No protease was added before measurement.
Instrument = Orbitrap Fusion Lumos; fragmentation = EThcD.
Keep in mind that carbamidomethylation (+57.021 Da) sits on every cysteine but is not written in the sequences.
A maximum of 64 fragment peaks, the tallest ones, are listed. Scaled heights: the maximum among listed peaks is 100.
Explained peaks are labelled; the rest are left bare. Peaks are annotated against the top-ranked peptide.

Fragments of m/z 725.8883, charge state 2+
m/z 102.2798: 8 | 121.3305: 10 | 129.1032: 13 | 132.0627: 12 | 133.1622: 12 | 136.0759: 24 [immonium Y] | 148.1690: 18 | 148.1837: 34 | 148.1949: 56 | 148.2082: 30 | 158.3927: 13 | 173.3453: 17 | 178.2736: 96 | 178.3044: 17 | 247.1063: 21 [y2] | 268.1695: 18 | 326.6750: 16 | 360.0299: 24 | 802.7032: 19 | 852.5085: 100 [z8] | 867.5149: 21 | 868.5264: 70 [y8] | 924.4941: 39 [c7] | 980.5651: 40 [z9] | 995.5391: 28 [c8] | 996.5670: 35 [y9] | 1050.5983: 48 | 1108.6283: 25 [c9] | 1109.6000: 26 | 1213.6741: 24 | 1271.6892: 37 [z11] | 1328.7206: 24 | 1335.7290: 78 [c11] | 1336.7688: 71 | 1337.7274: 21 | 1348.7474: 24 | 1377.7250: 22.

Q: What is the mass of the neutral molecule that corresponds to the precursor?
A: From (m/z − 1.00728) × 2 we get 1449.762 Da.

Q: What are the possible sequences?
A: YYQQKPVALINN, 99%

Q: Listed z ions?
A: z8, z9 and z11.

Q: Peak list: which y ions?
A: y2, y8 and y9.

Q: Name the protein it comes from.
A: Kappa-casein (CSN3, P02668, Bos taurus), residues 63 to 74.